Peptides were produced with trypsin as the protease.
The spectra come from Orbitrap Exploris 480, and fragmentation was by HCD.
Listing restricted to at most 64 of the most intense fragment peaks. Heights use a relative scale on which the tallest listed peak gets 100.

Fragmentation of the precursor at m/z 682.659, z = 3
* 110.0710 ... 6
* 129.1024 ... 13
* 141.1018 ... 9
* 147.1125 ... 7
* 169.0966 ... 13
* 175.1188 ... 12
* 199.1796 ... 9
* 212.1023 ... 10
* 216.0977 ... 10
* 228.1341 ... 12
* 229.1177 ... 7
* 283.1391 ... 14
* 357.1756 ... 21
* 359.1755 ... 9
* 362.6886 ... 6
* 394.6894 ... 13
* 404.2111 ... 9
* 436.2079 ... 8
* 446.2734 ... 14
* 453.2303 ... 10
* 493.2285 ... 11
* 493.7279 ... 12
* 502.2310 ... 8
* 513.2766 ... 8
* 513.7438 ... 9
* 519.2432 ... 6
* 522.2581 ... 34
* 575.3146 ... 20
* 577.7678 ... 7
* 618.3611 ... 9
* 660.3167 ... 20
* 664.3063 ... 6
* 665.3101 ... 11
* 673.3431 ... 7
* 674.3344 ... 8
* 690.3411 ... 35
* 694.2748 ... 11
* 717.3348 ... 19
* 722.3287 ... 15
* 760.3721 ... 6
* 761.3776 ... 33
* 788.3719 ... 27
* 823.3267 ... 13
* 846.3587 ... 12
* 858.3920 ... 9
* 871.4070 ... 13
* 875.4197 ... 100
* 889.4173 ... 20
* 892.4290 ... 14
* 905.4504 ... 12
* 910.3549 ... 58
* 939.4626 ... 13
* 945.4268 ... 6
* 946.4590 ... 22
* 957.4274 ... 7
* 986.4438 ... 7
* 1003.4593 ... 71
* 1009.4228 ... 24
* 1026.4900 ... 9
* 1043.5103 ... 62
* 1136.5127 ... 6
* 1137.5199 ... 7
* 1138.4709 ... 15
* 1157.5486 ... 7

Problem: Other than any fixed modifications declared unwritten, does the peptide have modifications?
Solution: Yes. To be listed: oxidation on M5.

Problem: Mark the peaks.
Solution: int. PA-CO (141.1018); int. PA (169.0966); y_1 (175.1188); int. NP (212.1023); int. TN (216.0977); int. NPA (283.1391); b_7(2+) (394.6894); b_8-H2O(2+) (436.2079); y_4 (446.2734); b_9-H2O(2+) (493.2285); b_9-H2O(2+) iso1 (493.7279); b_9(2+) (502.2310); b_4 (513.2766); y_10-NH3(2+) (513.7438); y_10(2+) (522.2581); y_5 (575.3146); b_11-NH3(2+) (577.7678); b_5 (660.3167); y_6 (690.3411); b_6 (717.3348); a_7 (760.3721); y_7 (761.3776); b_7 (788.3719); y_8-NH3 (858.3920); b_8-H2O (871.4070); y_8 (875.4197); b_8 (889.4173); b_9-CH4SO (939.4626); y_9 (946.4590); b_9-NH3 (986.4438); b_9 (1003.4593); y_10-NH3 (1026.4900); y_10 (1043.5103); y_11 (1157.5486)

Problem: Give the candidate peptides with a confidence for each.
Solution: NREIM(+15.99)GATNPANADEGTIR
Posterior probability: 0.99
Other contenders: n/a
Probably mixed in: AGVEVSEDEM(+15.99)QR (2+, m/z 683.30): b_3 (228.1341); b_4 (357.1756); y_6 (823.3267); y_7 (910.3549); y_8 (1009.4228); y_9 (1138.4709)